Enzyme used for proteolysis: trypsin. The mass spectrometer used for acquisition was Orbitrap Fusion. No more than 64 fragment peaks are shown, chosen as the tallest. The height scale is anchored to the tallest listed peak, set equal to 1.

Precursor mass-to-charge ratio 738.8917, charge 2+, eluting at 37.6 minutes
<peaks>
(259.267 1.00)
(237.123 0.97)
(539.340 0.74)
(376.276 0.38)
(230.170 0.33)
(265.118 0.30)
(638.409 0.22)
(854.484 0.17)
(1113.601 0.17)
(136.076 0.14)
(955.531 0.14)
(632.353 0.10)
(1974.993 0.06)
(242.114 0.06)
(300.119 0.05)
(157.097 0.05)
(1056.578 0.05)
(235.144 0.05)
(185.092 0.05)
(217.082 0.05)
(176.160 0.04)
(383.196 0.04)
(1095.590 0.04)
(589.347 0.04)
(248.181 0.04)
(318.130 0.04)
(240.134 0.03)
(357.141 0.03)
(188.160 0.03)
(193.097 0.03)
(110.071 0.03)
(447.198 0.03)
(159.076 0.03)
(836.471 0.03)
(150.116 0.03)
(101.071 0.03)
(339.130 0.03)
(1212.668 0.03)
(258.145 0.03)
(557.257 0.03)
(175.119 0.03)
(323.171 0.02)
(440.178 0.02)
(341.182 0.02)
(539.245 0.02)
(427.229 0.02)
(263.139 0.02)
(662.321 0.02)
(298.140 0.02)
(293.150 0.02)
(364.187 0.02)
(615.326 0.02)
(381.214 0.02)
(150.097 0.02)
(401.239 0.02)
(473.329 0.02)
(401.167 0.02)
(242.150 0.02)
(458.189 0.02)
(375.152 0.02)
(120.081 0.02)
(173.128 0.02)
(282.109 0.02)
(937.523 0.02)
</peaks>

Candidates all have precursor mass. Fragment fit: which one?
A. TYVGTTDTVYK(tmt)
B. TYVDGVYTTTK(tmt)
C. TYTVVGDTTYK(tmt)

Pick A, TYVGTTDTVYK(tmt).

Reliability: 99%
Interpreted peaks: 136.076: Imm-Y, 157.097: int. VG, 159.076: int. GT, 217.082: int. TD, 230.170: whole tag, 235.144: int. YV-CO, 237.123: a2, 240.134: int. VGT-H2O, 258.145: int. VGT, 263.139: int. YV, 265.118: b2, 300.119: int. TTD-H2O, 318.130: int. TTD, 364.187: b3, 375.152: int. GTTD, 376.276: y1, 539.340: y2, 638.409: y3, 836.471: y5-H2O, 854.484: y5, 937.523: y6-H2O, 955.531: y6, 1056.578: y7, 1095.590: y8-H2O, 1113.601: y8, 1212.668: y9